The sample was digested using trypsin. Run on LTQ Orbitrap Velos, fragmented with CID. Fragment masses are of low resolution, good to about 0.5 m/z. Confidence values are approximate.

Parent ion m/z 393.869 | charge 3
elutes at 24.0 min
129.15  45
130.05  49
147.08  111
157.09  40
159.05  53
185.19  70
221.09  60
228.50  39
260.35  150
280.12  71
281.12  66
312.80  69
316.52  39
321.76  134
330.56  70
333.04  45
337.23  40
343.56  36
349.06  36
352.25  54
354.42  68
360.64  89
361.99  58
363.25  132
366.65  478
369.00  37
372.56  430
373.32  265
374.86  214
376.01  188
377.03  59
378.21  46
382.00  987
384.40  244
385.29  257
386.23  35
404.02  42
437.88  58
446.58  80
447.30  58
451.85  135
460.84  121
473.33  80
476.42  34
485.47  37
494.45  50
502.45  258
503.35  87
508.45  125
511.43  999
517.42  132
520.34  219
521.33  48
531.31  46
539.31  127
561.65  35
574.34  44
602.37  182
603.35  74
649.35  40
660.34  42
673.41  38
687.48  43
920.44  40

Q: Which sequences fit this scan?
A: GTKDEEM(ox)ILK
Estimated probability: 99%

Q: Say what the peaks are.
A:
147.08  y1
260.35  y2
520.34  y4
649.35  y5
447.30  y7++
511.43  y8++
159.05  b2
531.31  b5
660.34  b6
920.44  b8
460.84  b8++
517.42  b9++
129.15  y1-H2O
385.29  b4-NH3
321.76  b6-H2O++
451.85  b8-H2O++
508.45  b9-H2O++
502.45  y8-H2O++ or y4-H2O
386.23  b4-NH3 isotope
521.33  y4 isotope

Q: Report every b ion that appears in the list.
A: b2, b5, b6, b8 and b9.